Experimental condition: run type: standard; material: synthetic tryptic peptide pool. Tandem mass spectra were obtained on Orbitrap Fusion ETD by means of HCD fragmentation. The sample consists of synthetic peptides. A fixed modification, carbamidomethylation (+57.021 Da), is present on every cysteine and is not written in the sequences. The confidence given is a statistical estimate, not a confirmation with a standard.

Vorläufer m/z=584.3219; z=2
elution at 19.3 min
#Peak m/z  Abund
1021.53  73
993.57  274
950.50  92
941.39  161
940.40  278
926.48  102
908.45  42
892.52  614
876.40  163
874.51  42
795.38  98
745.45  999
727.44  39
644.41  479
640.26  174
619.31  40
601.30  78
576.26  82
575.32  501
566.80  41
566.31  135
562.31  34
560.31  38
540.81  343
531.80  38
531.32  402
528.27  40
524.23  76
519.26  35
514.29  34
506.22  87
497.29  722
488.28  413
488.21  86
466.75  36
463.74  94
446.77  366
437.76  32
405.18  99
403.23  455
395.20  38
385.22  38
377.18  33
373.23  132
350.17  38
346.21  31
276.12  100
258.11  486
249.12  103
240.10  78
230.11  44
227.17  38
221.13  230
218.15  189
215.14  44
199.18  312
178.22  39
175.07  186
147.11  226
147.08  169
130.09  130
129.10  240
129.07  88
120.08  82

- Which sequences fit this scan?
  {"SSTFTLKGQAK": "99%"}

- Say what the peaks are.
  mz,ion
147.11,y1
218.15,y2
346.21,y3
403.23,y4
531.32,y5
644.41,y6
745.45,y7
373.23,y7 2+
892.52,y8
446.77,y8 2+
993.57,y9
497.29,y9 2+
540.81,y10 2+
175.07,b2
276.12,b3
524.23,b5
1021.53,b10
129.10,y1-H2O
130.09,y1-NH3
385.22,y4-H2O
727.44,y7-H2O
874.51,y8-H2O
437.76,y8-H2O 2+
488.28,y9-H2O 2+
531.80,y10-H2O 2+
258.11,b3-H2O
405.18,b4-H2O
506.22,b5-H2O
619.31,b6-H2O
147.08,a2
575.32,precursor-H2O 2+
215.14,internal-TL
221.13,internal-TF-CO
249.12,internal-TF
350.17,internal-TFT
120.08,immonium F

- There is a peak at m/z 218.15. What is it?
  The ion at m/z 218.15 is y2, corresponding to the last 2 residues (AK), charge 1+.

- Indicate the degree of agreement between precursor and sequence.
  m/z calculated: 584.3220. Resulting error: -0.2 ppm.

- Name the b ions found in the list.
  b2, b3, b5 and b10.

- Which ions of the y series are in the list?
  y1, y2, y3, y4, y5, y6, y7, y8, y9 and y10.